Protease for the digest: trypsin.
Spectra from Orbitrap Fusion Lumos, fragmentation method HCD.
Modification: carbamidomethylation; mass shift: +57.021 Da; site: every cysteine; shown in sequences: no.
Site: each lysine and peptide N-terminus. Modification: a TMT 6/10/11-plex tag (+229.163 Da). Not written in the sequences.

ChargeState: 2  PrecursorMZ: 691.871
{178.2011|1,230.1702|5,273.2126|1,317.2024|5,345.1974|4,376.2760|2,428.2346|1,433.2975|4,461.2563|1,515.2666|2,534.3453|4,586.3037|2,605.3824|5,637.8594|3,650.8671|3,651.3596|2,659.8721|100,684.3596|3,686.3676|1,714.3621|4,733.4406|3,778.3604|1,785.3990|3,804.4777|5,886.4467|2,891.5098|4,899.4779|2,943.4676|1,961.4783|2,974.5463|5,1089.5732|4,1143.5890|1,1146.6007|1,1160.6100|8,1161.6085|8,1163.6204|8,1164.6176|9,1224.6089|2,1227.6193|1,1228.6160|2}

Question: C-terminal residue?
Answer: Lysine, K.

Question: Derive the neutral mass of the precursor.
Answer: Using (m/z − 1.00728) × 2, the mass is 1381.727 Da.

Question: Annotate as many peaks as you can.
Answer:
376.2760  y1 +K
433.2975  y2 +G
534.3453  y3 +T
605.3824  y4 +A
733.4406  y5 +Q
804.4777  y6 +A
891.5098  y7 +S
345.1974  b1 +D
778.3604  b5
974.5463  y8-CH4SO
428.2346  b2-CH4SO
515.2666  b3-CH4SO
586.3037  b4-CH4SO
714.3621  b5-CH4SO
785.3990  b6-CH4SO
886.4467  b7-CH4SO
943.4676  b8-CH4SO
317.2024  a1
659.8721  parent-CH4SO++
230.1702  cleaved tag

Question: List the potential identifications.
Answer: DM[Oxidation]SAQATGK
Reliability: very high

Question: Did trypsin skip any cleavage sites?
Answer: Missed sites: 0.